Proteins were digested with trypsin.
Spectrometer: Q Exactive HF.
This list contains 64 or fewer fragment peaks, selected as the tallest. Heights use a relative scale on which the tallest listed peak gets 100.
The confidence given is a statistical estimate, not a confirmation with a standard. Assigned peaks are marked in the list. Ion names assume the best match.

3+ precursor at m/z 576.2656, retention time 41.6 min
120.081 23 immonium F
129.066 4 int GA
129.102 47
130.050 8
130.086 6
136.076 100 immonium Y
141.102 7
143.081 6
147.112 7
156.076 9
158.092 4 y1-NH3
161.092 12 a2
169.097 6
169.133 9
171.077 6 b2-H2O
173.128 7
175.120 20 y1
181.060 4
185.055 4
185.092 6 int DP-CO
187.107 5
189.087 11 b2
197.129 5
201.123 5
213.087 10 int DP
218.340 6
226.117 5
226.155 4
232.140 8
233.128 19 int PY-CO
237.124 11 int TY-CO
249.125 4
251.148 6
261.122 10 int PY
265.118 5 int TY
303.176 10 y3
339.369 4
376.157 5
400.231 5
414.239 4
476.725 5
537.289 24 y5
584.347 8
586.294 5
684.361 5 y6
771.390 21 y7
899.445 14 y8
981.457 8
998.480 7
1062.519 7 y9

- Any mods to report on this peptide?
  No modification to report.

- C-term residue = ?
  R, arginine.

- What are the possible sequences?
  STYTDPYQSFPHGAR, high, 99%

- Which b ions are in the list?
  b2.

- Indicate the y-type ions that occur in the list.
  y1, y3, y5, y6, y7, y8 and y9.

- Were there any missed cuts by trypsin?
  Zero missed sites.

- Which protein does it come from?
  Ribosomal protein L15 (ALT_8639, A0AAN4PUL7, Aspergillus lentulus), residues 801 to 815.